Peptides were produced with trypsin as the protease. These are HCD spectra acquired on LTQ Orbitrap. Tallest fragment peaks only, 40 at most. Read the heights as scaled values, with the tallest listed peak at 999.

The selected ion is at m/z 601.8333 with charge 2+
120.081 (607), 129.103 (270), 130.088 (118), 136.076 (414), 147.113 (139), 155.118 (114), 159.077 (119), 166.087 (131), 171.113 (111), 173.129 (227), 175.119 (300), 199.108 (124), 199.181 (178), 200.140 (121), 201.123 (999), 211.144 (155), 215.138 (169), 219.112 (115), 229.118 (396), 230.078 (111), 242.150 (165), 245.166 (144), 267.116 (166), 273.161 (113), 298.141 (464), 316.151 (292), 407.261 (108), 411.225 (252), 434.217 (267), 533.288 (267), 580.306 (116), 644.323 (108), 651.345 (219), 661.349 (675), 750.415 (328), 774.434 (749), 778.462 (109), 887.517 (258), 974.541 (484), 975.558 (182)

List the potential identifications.
DLSLLQVQMR (99%)

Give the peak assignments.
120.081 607 unassigned
129.103 270 unassigned
130.088 118 unassigned
136.076 414 unassigned
147.113 139 unassigned
155.118 114 unassigned
159.077 119 unassigned
166.087 131 unassigned
171.113 111 unassigned
173.129 227 unassigned
175.119 300 y1
199.108 124 unassigned
199.181 178 unassigned
200.140 121 unassigned
201.123 999 a2
211.144 155 unassigned
215.138 169 unassigned
219.112 115 unassigned
229.118 396 b2
230.078 111 unassigned
242.150 165 internal LQ
245.166 144 unassigned
267.116 166 unassigned
273.161 113 unassigned
298.141 464 b3-H2O
316.151 292 b3
407.261 108 unassigned
411.225 252 b4-H2O
434.217 267 y3
533.288 267 y4
580.306 116 unassigned
644.323 108 y5-NH3
651.345 219 unassigned
661.349 675 y5
750.415 328 unassigned
774.434 749 y6
778.462 109 unassigned
887.517 258 y7
974.541 484 y8
975.558 182 unassigned

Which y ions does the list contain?
y1, y3, y4, y5, y6, y7 and y8.

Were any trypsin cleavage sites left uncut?
The peptide contains none.